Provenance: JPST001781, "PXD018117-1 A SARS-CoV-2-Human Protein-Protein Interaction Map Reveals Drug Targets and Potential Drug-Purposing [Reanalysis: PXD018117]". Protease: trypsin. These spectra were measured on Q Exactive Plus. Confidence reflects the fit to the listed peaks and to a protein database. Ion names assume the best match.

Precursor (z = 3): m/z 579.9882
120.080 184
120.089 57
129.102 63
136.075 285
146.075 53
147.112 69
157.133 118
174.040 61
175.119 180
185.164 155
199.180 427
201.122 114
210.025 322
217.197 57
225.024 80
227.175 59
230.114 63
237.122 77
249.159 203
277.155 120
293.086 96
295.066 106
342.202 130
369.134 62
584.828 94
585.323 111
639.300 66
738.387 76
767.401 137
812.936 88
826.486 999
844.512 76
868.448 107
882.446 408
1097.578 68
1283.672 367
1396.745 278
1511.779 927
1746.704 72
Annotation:
  175.119 y_1
  199.180 a_2
  227.175 b_2
  342.202 b_3
  584.828 y_10^2
  812.936 y_14^2
  826.486 y_7
  1283.672 y_11
  1396.745 y_12
  1511.779 y_13
Candidate sequences:
1. LLDIDINDPLAVRDR (confidence 0.50)
2. LLDIDLNDPLAVRDR (confidence 0.50)
Precursor neutral mass: 1736.943 Da